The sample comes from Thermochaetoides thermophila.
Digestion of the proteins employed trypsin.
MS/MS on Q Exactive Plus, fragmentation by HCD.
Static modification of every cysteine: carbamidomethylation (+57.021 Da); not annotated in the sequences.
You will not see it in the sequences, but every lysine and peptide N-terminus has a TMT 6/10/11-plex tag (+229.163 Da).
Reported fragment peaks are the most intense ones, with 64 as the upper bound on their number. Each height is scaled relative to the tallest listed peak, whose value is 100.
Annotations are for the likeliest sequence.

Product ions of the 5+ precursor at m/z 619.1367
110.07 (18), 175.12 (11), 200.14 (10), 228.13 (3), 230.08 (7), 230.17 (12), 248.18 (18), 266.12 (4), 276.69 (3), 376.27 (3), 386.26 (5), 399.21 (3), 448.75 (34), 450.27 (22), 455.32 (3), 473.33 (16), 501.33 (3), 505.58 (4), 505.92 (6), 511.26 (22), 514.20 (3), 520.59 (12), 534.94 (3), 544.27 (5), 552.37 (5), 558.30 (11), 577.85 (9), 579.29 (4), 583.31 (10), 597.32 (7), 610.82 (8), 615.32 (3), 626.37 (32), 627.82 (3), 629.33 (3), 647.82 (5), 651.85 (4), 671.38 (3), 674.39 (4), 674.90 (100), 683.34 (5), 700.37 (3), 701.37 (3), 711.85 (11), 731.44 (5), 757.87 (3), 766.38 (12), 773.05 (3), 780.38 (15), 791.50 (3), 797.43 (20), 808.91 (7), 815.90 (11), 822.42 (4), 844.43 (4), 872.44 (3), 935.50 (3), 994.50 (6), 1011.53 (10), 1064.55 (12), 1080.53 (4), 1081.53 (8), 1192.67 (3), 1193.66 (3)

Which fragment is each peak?
y1+ +R at 175.12 | y5+ at 558.30 | y6+ +A at 629.33 | y7+ +A at 700.37 | y8+ +P at 797.43 | y8++ at 399.21 | y9++ +K at 577.85 | y10++ +P at 626.37 | y11++ +P at 674.90 | y11+++ at 450.27 | y12++ +I at 731.44 | b8++ at 579.29 | b9++ +H at 647.82 | b10++ +A at 683.34 | b11++ +G at 711.85 | b12++ +H at 780.38 | b12+++ at 520.59 | b13++ +A at 815.90 | b13+++ at 544.27 | b14++ +I at 872.44 | HAG internal at 266.12 | PK internal at 455.32 | PPK internal at 552.37 | PPKPAA internal at 791.50 | immonium H at 110.07 | intact tag at 230.17

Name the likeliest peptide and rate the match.
  NDFHVTVDHAGHAIPPKPAAPANTR 99%

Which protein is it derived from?
Putative SCP160 protein (CTHT_0044100, G0S906, Chaetomium thermophilum), residues 1110 to 1134.

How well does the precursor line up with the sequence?
The expected m/z is 619.1376, making the error -1.5 ppm.

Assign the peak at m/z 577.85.
The peak at m/z 577.85 belongs to y9++, i.e. the last 9 residues (KPAAPANTR), charge 2+.

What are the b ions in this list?
b8, b9, b10, b11, b12, b13 and b14.